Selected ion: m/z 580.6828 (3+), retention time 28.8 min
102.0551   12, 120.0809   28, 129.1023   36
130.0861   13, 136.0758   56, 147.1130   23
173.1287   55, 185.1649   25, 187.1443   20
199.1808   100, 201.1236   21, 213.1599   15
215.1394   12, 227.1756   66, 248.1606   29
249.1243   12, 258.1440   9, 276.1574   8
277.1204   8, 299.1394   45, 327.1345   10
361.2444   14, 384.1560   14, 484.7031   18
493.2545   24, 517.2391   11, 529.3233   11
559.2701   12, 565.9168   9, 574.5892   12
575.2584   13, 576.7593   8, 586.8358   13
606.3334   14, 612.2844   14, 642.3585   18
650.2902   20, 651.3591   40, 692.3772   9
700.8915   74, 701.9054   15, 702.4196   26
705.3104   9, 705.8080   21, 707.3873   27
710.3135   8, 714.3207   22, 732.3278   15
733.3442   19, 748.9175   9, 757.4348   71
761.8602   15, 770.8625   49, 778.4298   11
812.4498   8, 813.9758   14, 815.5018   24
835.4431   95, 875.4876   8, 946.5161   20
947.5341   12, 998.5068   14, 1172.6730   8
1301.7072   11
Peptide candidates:
1. LLIVEDNKINQVITK 99%
Modifications: none | Chemical formula: C78H138N20O24 | Mass error: +4.2 ppm | Backbone bonds with an ion: 11 of 14 | From protein: histidine kinase (Celly_0590, F0RAN2) | Position in protein: 616-630
Peak assignments:
ion	m/z
immonium E	102.06
y1-H2O	129.10
y1-NH3	130.09
y1	147.11
a2	199.18
b2	227.18
y2	248.16
y3	361.24
y9++	529.32
y10++	586.84
y11-H2O++	642.36
y11++	651.36
y12-NH3++	692.38
y12++	700.89
y6	702.42
y13-NH3++	748.92
y13++	757.43
y14++	813.98
y7	815.50
y10	1172.67
y11	1301.71
Further peaks fit a co-eluting peptide: YYGATLGFGGR, 2+, precursor 581.29. Ions: b2 327.13, b3 384.16, y5 493.25, y6 606.33, y7 707.39, y9 835.44, y10 998.51

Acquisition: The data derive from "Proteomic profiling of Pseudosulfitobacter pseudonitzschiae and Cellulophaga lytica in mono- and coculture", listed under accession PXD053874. Organisms in this study: Cellulophaga lytica and Pseudosulfitobacter pseudonitzschiae. Digested with trypsin. Instrument: Orbitrap Exploris 480; fragmentation: HCD.